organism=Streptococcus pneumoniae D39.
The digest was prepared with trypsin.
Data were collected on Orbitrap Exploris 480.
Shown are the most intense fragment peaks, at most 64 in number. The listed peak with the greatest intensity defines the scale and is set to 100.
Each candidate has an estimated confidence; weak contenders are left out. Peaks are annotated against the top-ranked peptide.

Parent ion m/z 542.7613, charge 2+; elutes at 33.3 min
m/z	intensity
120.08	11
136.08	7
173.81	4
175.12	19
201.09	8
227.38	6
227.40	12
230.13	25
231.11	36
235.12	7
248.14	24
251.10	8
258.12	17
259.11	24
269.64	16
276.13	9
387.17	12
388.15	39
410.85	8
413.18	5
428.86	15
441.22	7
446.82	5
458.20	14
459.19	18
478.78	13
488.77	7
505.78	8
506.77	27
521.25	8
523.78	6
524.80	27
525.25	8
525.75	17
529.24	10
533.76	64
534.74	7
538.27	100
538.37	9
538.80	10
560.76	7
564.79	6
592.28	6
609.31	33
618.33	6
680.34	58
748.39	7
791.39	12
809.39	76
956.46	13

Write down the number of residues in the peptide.
It has 9 residues.

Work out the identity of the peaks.
y1 175.12, y3 441.22, y4 538.27, y4 2+ 269.64, y5 609.31, y6 680.34, y7 809.39, y8 956.46, b2 276.13, y4-NH3 521.25, y5-NH3 592.28, b2-H2O 258.12, b2-NH3 259.11, b3-H2O 387.17, b3-NH3 388.15, b4-H2O 458.20, b4-NH3 459.19, b5-H2O 529.24, a2 248.14, precursor-H2O 2+ 533.76, internal PH 235.12, F immonium 120.08

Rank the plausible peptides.
1. QFEAAPHER	firm

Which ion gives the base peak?
Peak at m/z 538.27, assigned y4: the last 4 residues (PHER), charge 1+.

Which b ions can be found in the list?
b2.